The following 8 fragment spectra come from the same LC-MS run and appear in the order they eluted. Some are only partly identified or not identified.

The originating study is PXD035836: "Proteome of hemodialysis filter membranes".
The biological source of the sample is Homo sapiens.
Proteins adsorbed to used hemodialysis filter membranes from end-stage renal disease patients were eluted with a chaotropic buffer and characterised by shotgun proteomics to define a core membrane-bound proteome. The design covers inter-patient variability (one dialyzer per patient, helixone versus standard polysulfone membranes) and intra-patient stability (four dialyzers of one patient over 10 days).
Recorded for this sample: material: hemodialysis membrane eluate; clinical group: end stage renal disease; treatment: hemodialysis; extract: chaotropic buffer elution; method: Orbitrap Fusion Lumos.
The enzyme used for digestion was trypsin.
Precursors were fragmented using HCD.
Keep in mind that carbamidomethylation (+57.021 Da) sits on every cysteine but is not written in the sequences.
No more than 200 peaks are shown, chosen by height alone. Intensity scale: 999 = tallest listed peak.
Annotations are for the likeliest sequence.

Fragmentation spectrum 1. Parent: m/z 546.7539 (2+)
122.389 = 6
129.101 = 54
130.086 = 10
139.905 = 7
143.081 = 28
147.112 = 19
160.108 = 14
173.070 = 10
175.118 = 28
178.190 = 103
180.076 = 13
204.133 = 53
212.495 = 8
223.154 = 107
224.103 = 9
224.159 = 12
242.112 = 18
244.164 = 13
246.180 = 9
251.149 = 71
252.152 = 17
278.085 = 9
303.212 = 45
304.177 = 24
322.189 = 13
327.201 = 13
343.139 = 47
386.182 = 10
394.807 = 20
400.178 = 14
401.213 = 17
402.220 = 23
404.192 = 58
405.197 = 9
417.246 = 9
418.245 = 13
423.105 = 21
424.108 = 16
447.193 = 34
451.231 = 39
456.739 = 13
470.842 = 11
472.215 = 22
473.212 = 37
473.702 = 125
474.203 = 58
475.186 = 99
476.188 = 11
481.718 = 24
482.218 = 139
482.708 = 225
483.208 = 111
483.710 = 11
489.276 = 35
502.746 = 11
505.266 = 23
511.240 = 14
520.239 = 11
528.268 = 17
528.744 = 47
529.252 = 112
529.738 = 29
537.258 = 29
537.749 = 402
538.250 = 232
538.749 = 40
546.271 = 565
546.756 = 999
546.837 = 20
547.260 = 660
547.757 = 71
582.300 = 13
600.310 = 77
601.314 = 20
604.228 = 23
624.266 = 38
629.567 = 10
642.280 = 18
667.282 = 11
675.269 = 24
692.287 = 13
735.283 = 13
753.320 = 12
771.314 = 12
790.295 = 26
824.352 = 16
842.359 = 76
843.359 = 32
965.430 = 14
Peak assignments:
mz,ion
129.101,y1-18
130.086,y1-17
147.112,y1
223.154,a2
224.159,a2+i
251.149,b2
252.152,b2+i
303.212,y2
304.177,b3-18
322.189,b3
401.213,y3-17
418.245,y3
451.231,b4
473.702,b8^2
474.203,b8^2+i
489.276,y4
537.749,precursor-18^2
538.250,precursor-18^2+i
538.749,precursor-18^2+2i
546.756,precursor^2
547.260,precursor^2+i
547.757,precursor^2+2i
604.228,b5
624.266,y5-18
642.280,y5
675.269,b6
753.320,y6-18
771.314,y6
790.295,b7
824.352,y7-18
842.359,y7
843.359,y7+i
Assignment: HIAEEADRK plus an aluminium ion in place of three protons (+23.958 Da), site not determined
How sure: very likely, 90%
Measured neutral mass: 1091.493 Da

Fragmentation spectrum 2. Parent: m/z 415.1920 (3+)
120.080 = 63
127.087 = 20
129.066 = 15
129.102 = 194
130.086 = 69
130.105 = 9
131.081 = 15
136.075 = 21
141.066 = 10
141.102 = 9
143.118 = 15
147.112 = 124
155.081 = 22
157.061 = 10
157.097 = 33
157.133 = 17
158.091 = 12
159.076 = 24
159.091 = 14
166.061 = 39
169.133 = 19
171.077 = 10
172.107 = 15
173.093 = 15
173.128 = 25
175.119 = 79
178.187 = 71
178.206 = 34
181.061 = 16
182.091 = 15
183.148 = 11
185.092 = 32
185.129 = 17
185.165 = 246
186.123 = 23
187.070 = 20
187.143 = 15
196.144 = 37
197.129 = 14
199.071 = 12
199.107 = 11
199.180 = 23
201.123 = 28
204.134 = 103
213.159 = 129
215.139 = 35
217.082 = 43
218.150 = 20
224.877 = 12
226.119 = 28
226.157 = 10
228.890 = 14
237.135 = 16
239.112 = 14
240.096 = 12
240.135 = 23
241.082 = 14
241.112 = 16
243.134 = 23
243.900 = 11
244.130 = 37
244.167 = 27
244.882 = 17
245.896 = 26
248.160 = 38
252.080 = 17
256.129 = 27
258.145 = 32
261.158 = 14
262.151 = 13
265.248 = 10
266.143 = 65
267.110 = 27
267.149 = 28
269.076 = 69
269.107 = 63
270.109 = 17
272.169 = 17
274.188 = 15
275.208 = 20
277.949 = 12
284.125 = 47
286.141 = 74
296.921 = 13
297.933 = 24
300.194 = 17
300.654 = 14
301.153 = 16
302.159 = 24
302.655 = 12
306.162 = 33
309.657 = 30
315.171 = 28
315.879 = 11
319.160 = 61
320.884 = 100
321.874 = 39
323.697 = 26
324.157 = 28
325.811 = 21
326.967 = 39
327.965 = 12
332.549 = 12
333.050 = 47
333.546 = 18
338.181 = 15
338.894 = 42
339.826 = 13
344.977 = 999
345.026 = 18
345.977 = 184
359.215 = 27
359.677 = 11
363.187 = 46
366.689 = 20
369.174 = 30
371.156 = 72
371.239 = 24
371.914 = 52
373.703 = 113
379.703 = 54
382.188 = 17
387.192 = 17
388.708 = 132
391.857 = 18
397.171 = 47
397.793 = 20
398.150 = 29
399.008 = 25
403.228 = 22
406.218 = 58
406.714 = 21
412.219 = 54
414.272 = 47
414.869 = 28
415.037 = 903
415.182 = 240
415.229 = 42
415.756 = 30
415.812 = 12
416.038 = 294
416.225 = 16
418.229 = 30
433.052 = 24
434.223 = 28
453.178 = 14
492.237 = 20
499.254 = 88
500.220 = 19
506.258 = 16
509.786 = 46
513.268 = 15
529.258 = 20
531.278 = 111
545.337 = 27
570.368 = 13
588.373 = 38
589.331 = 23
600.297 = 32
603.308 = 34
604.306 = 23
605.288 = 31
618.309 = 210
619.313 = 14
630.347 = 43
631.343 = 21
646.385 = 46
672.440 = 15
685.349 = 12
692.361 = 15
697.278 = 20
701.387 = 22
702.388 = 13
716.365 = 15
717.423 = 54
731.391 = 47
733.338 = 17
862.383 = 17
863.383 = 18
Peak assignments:
mz,ion
129.102,y1-18
130.086,y1-17
130.105,y1-18+i
147.112,y1
186.123,y2-18
204.134,y2
301.153,y3-18
319.160,y3
382.188,b3
418.229,y4
500.220,y9^2
529.258,y5-18
733.338,y7
862.383,y8
863.383,y8+i
Assignment: IMHEEGEVDGK
How sure: likely, 75%
Measured neutral mass: 1242.554 Da

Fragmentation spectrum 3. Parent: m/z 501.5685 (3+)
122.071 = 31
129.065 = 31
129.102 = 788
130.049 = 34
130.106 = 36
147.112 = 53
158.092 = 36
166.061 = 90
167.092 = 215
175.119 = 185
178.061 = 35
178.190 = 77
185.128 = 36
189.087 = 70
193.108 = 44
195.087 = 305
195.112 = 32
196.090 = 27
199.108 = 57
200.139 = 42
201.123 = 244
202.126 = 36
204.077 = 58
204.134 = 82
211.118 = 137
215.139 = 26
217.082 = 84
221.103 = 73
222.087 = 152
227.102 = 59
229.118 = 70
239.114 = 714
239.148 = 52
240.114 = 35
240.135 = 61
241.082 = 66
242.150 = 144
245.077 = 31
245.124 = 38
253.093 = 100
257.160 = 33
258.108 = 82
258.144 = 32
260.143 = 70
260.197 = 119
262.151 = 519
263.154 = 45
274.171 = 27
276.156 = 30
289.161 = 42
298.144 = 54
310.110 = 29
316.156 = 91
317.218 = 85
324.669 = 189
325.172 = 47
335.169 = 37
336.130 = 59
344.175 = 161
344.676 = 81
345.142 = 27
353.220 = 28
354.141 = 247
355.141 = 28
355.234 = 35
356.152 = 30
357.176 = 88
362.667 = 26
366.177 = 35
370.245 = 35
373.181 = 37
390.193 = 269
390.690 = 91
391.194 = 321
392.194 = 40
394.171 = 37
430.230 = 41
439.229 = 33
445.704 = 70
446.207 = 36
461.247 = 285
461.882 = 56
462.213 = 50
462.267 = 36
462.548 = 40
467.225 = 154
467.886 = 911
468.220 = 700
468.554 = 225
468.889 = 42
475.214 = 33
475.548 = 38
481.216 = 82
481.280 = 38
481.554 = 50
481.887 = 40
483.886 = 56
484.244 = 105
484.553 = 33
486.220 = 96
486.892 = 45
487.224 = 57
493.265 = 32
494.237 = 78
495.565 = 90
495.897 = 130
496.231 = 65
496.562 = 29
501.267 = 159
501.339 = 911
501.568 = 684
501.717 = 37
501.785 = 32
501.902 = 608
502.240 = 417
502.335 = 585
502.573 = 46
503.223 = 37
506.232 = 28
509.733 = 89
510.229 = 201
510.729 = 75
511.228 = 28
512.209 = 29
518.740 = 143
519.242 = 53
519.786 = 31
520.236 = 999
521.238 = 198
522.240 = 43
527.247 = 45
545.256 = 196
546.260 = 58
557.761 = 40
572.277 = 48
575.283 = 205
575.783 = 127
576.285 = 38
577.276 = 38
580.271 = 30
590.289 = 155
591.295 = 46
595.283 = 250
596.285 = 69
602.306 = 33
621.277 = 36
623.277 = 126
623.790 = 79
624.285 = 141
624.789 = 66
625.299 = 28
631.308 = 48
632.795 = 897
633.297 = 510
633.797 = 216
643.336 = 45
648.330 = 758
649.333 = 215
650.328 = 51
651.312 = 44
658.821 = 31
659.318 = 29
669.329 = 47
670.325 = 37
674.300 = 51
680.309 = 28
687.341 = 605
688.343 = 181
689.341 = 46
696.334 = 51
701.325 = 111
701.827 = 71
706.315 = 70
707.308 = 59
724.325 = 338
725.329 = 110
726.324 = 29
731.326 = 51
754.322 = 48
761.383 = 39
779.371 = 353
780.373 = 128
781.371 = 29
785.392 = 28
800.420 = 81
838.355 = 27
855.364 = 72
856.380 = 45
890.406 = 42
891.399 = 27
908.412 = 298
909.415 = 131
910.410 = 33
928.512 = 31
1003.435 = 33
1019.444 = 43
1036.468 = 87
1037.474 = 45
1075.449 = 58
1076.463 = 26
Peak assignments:
mz,ion
158.092,y1-17
175.119,y1
189.087,ES-28 internal
201.123,DL-28 internal
202.126,DL-28 internal+i
211.118,a2
217.082,ES internal
221.103,b2-18
229.118,DL internal
239.114,b2
240.135,KE-18 internal
242.150,LQ internal
245.124,y2-17
253.093,HD internal
258.108,QE internal
258.144,KE internal
260.143,MK internal
262.151,y2
263.154,y2+i
298.144,b5^2
316.156,y5-17^2
324.669,y5^2
325.172,y5^2+i
336.130,b3-18
354.141,b3
355.141,b3+i
357.176,DLQ internal
362.667,b6^2
366.177,HDL internal
373.181,y3-18
390.193,y6^2
391.194,y3
392.194,y3+i
439.229,a4
445.704,y7-18^2
446.207,y7-18^2+i
467.225,b4
467.886,y11^3
468.220,y11^3+i
468.554,y11^3+2i
468.889,y11^3+3i
486.220,DLQE internal
487.224,DLQE internal+i
494.237,HDLQ internal
495.565,precursor-18^3
495.897,precursor-17^3
496.231,precursor-17^3+i
496.562,precursor-17^3+2i
501.568,precursor^3
501.902,precursor^3+i
502.240,precursor^3+2i
502.573,precursor^3+3i
509.733,y8-18^2
510.229,y8-17^2
510.729,y8-17^2+i
511.228,y8-17^2+2i
518.740,y8^2
519.242,y8^2+i
520.236,y4
521.238,y4+i
522.240,y4+2i
575.283,y9^2
575.783,y9^2+i
576.285,y9^2+2i
577.276,b5-18
595.283,b5
596.285,b5+i
621.277,b10^2
623.790,y10-18^2
624.285,y10-17^2
624.789,y10-17^2+i
631.308,y5-17
632.795,y10^2
633.297,y10^2+i
633.797,y10^2+2i
648.330,y5
649.333,y5+i
696.334,a6
701.325,y11^2
701.827,y11^2+i
706.315,b6-18
724.325,b6
725.329,b6+i
779.371,y6
780.373,y6+i
781.371,y6+2i
855.364,b7
890.406,y7-18
908.412,y7
909.415,y7+i
910.410,y7+2i
1019.444,y8-17
1036.468,y8
1037.474,y8+i
Assignment: THDLQEMKEESR
How sure: near certain, 99%
Mods: none
Molecular formula: C60H99N19O24S
Matched intensity: 65%
Bond coverage: 11 of 11
Measured neutral mass: 1501.684 Da
Specificity: one end was not made by the enzyme
Residues whose order the peaks leave open: none

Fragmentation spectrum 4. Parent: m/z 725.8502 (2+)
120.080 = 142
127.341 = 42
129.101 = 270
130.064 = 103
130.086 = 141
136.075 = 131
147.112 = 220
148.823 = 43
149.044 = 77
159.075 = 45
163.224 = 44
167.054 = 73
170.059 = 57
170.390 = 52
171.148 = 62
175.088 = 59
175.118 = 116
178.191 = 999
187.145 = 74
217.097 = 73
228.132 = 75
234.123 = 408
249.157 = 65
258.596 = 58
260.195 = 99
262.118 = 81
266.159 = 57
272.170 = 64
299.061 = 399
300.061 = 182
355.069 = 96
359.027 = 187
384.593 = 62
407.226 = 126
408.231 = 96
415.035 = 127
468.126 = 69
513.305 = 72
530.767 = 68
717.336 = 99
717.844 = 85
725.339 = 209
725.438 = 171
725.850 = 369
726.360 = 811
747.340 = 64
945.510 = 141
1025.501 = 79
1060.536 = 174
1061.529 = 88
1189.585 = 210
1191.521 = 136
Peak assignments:
mz,ion
120.080,imm(F)
129.101,y1-18
130.086,y1-17
147.112,y1
234.123,a2
260.195,y2
262.118,b2
407.226,y7-18^2
530.767,y9^2
717.336,precursor-17^2
717.844,precursor-17^2+i
725.850,precursor^2
945.510,y8
1060.536,y9
1189.585,y10
1191.521,b10
Assignment: NFEDNDNRSVLK
How sure: likely, 80%
Measured neutral mass: 1449.686 Da

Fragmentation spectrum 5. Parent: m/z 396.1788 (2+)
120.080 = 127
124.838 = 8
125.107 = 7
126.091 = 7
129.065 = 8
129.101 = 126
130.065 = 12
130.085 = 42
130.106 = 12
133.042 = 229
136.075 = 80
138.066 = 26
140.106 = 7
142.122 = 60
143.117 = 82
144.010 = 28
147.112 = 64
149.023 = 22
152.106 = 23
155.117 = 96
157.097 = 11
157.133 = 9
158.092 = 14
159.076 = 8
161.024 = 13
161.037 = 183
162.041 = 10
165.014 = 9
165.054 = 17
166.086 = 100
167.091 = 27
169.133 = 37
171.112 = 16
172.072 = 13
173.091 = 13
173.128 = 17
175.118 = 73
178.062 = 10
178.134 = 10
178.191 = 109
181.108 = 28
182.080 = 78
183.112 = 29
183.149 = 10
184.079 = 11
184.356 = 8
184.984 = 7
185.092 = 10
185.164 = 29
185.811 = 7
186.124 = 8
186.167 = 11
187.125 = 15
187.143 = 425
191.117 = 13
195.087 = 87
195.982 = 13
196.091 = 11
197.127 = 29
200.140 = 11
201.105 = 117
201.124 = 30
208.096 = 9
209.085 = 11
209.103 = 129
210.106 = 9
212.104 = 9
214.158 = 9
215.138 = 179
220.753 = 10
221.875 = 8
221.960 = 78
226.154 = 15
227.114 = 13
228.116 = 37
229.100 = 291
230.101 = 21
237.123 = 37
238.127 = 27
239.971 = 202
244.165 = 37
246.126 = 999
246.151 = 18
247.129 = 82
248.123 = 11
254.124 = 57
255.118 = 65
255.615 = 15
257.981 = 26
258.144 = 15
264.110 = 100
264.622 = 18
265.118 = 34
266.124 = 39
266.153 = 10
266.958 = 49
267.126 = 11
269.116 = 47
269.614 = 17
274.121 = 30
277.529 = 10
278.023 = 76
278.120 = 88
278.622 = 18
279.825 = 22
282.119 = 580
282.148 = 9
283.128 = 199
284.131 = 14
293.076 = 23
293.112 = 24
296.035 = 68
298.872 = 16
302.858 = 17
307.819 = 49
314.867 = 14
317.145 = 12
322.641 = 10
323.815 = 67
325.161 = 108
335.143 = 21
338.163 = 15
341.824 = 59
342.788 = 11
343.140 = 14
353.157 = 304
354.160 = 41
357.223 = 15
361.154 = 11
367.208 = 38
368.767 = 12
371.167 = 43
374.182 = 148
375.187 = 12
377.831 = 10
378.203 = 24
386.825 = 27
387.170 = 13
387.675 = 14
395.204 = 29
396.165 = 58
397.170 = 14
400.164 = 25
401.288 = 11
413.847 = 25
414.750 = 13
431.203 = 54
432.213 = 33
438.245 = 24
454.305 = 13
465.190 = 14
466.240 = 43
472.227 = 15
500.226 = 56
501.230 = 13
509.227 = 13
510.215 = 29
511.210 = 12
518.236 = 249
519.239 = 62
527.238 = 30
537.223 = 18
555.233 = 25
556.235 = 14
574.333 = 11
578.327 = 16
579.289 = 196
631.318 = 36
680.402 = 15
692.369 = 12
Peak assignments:
mz,ion
120.080,imm(F)
133.042,a1
166.086,y1
167.091,y1+i
237.123,y2
246.126,a2
247.129,a2+i
258.144,ISG internal
264.110,SGH-18 internal
266.124,GHA internal
267.126,GHA internal+i
269.116,b5-18^2
274.121,b2
278.120,b5^2
278.622,b5^2+i
282.119,SGH internal
343.140,b3-18
353.157,SGHA internal
354.160,SGHA internal+i
361.154,b3
374.182,y3
375.187,y3+i
387.170,precursor-18^2
395.204,ISGH internal
400.164,b4-18
431.203,y4
500.226,y5-18
501.230,y5-18+i
518.236,y5
519.239,y5+i
527.238,a5
537.223,b5-18
555.233,b5
556.235,b5+i
631.318,y6
Assignment: CISGHAF
How sure: very likely, 90%
Mods: only the fixed ones
Molecular formula: C34H50N10O10S
Matched intensity: 41%
Bond coverage: 6 of 6
Measured neutral mass: 790.343 Da
Specificity: one end was not made by the enzyme
Residues whose order the peaks leave open: none

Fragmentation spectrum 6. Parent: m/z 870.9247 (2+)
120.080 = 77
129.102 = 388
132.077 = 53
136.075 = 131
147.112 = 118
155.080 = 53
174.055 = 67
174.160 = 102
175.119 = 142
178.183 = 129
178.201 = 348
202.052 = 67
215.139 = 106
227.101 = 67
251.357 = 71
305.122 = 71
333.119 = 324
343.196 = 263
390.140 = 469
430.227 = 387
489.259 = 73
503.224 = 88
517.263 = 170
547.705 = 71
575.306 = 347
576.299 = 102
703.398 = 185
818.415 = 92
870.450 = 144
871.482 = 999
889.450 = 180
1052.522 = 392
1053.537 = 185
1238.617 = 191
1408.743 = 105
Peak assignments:
mz,ion
129.102,y1-18
136.075,imm(Y)
147.112,y1
227.101,PE internal
305.122,a2
333.119,b2
390.140,b3
503.224,b4
575.306,y5
576.299,y10^2
703.398,y6
818.415,y7
889.450,y8
1052.522,y9
1238.617,y11
1408.743,y13
Assignment: NW(diox)GLSVYADKPETTK
How sure: very likely, 90%
Mods: dioxidation on W2
Molecular formula: C77H117N19O27
Matched intensity: 48%
Bond coverage: 10 of 14
Measured neutral mass: 1739.835 Da
Residues whose order the peaks leave open: N1-W2, P11-T14

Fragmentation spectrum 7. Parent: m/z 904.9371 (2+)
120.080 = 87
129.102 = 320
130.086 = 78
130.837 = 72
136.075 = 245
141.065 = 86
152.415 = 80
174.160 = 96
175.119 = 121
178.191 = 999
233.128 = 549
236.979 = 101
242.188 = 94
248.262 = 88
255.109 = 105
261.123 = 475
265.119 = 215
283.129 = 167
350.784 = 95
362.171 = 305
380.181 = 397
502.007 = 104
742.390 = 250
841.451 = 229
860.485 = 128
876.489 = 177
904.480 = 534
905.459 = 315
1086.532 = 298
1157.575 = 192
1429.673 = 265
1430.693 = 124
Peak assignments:
mz,ion
136.075,imm(Y)
265.119,y2-18
283.129,y2
362.171,y3-18
380.181,y3
742.390,b6
841.451,b7
1086.532,b9
1157.575,b10
1429.673,b13
Assignment: IVQTYHVNMAGTNPYT
How sure: very likely, 90%
Mods: none
Molecular formula: C80H121N21O25S
Matched intensity: 35%
Bond coverage: 6 of 15
Measured neutral mass: 1807.860 Da
Specificity: one end was not made by the enzyme
Residues whose order the peaks leave open: I1-H6, N8-M9, G11-N13, Y15-T16

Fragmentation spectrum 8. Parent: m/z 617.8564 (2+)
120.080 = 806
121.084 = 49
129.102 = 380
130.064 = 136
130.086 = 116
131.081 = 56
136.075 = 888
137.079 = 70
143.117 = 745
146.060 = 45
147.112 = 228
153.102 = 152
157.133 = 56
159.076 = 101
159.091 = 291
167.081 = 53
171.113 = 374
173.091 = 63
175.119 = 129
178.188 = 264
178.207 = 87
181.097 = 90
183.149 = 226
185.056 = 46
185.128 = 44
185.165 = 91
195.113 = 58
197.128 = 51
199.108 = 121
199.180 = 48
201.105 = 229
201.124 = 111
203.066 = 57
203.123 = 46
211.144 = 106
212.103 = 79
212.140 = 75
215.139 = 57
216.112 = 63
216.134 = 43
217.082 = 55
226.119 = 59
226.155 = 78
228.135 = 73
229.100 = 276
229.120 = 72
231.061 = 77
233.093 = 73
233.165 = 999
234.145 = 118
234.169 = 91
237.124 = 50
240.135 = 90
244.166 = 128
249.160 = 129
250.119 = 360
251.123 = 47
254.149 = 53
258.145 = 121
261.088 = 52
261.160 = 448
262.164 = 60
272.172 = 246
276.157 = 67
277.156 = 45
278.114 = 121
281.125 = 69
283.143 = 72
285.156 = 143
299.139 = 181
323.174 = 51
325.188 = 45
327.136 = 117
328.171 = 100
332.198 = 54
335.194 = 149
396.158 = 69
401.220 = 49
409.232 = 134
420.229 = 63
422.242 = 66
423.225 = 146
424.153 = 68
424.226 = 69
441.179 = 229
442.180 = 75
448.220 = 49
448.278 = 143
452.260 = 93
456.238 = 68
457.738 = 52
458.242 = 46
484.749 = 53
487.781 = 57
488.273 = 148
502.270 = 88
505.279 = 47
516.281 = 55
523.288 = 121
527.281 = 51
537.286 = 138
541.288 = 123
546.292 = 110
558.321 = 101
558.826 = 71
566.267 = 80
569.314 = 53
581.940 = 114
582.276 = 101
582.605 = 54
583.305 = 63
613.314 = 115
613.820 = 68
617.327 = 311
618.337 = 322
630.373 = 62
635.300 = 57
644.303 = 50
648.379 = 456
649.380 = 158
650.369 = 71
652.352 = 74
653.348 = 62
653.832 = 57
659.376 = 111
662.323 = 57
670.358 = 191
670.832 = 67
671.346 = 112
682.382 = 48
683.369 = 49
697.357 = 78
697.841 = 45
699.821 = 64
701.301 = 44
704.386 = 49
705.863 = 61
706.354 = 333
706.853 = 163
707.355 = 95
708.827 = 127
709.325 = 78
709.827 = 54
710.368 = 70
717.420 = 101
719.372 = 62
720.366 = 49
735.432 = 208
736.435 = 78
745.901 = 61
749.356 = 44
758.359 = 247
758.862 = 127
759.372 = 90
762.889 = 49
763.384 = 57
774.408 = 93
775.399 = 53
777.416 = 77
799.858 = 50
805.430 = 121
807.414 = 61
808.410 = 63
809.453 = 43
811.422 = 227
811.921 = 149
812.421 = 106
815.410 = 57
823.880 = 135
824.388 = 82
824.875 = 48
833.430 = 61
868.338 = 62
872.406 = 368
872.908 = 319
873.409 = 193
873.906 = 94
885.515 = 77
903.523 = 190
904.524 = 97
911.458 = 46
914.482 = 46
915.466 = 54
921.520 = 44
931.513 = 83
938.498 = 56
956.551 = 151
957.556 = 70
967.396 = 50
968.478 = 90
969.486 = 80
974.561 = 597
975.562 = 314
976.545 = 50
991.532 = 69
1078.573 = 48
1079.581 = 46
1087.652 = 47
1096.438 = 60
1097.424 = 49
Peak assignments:
mz,ion
120.080,imm(F)
121.084,imm(F)+i
129.102,y1-18
130.086,y1-17
147.112,y1
216.134,y2-18
233.165,a2
234.145,y2
234.169,a2+i
240.135,AS(-h2o)V internal
254.149,LAS(-h2o) internal
261.160,b2
262.164,b2+i
332.198,b3
335.194,y3
401.220,b4
409.232,y8-17^2
448.278,y4
452.260,y9^2
487.781,y10^2
569.314,b6-18
630.373,y6-18
670.358,b7-18
717.420,y7-18
735.432,y7
736.435,y7+i
885.515,y9-18
903.523,y9
904.524,y9+i
956.551,y10-18
957.556,y10-18+i
974.561,y10
975.562,y10+i
1087.652,y11
Assignment: FLAS(-h2o)VSTVLTSK
How sure: likely, 80%
Alternative assignments: FLASVST(-h2o)VLTSK, long shot, 5%
Positional isomers that this scan does not fully resolve.
Measured neutral mass: 1233.698 Da